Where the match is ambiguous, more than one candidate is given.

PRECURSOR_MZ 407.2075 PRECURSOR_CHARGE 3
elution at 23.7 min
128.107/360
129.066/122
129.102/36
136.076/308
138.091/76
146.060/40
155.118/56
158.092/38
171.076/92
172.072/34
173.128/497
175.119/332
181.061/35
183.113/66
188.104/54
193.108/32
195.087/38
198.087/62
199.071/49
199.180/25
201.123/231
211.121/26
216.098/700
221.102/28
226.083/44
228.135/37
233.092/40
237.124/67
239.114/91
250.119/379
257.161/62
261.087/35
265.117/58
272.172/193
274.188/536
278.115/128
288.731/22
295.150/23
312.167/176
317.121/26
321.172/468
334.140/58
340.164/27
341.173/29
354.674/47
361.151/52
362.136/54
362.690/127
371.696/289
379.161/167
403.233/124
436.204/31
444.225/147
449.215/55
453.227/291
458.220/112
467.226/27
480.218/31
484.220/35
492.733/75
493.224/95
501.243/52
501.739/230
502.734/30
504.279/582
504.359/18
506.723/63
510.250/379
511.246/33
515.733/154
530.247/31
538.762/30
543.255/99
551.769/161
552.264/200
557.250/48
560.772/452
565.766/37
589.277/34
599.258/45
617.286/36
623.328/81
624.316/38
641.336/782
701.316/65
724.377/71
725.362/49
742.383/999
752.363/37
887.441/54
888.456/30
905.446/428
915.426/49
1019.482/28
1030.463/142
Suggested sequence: VTNYTHTEVR [secure]
Formula: C52H82N16O18
Calculated mass: 1218.5993 Da
Mass error: +1.1 ppm
Explained intensity: 77%
Bond coverage: 9 of 9
Taxon: Ramazzottius varieornatus
Assigned peaks: 742.383 (y(6)) | 641.336 (y(5)) | 216.098 (internal-TN) | 504.279 (y(4)) | 274.188 (y(2)) | 173.128 (a(2)) | 321.172 (y(5)++) | 560.772 (y(9)++) | 905.446 (y(7)) | 510.250 (y(8)++) | 250.119 (internal-NY-CO) | 175.119 (y(1)) | 136.076 (imm Y) | 453.227 (y(7)++) | 371.696 (y(6)++) | 201.123 (b(2)) | 501.739 (y(8)-NH3++) | 552.264 (y(9)-NH3++) | 312.167 (y(5)-H2O++) | 379.161 (internal-TNY) | 551.769 (y(9)-H2O++) | 444.225 (y(7)-H2O++) | 278.115 (internal-NY) | 362.690 (y(6)-H2O++) | 403.233 (y(3)) | 239.114 (internal-TH) | 623.328 (y(5)-H2O) | 724.377 (y(6)-H2O) | 237.124 (internal-YT-CO) | 183.113 (b(2)-H2O) | 257.161 (y(2)-NH3) | 198.087 (internal-TN-H2O) | 265.117 (internal-YT) | 188.104 (internal-TN-CO) | 887.441 (y(7)-H2O) | 361.151 (internal-TNY-H2O) | 501.243 (y(8)-H2O++) | 725.362 (y(6)-NH3) | 624.316 (y(5)-NH3) | 158.092 (y(1)-NH3) | 1019.482 (y(8)) | 221.102 (internal-TH-H2O) | 340.164 (internal-THT) | 467.226 (internal-HTEV) | 211.121 (internal-TH-CO)

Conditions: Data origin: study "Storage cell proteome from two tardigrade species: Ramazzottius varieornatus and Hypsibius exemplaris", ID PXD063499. The study covers Ramazzottius varieornatus and Hypsibius exemplaris. Sample conditions: material: storage cells; treatment: starved 48 h. Peptides were generated by digestion with trypsin. Fragmentation was carried out by HCD, with Orbitrap Exploris 480 as the instrument.